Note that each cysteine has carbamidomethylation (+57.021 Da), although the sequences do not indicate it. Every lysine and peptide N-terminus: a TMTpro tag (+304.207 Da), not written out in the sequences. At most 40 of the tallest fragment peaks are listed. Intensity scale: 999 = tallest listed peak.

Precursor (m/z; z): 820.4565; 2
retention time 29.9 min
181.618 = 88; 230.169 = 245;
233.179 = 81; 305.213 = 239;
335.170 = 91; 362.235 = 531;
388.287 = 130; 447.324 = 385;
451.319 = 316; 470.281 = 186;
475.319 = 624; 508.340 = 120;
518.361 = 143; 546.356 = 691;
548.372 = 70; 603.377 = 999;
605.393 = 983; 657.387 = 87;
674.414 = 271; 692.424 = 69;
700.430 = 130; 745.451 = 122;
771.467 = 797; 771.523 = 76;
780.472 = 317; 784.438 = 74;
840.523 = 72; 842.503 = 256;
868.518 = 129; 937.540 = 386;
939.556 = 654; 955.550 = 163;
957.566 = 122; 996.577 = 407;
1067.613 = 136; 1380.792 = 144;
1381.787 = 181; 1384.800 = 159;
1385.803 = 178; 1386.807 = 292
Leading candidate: GLAGPPAS[+79.9663]PGK (confidence 0.99)
Formula: C58[13C]14H121N14[15N]4O22P; Calculated mass: 1638.8992 Da; Error: -0.4 ppm; Intensity explained: 77%; Bonds covered: 9 of 10; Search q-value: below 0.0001; Protein: NHS-like protein 3 (NHSL3, Q9P206); Precursor neutral mass: 1638.898 Da
Peaks accounted for: 305.213 (intact tag), 362.235 (b1+), 447.324 (a2+), 451.319 (y1+), 470.281 (y7-H3PO4++), 475.319 (b2+), 508.340 (y2+), 518.361 (a3+), 546.356 (b3+), 603.377 (b4+), 605.393 (y3+), 674.414 (y4-H3PO4+), 700.430 (b5+), 745.451 (y5-H3PO4+), 771.467 (p-H3PO4++), 840.523 (a7+), 842.503 (y6-H3PO4+), 868.518 (b7+), 937.540 (b8-H3PO4+), 939.556 (y7-H3PO4+), 996.577 (y8-H3PO4+), 1067.613 (y9-H3PO4+)

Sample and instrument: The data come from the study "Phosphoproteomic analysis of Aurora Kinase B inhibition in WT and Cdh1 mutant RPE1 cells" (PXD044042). The sample was taken from Homo sapiens. Recorded for this sample: strain: RPE1; material: cells; tmt mix: wild type and Cdh1 mutant, barasertib and untreated. The digestion used trypsin. Fragment spectra were generated by HCD and measured on Orbitrap Eclipse.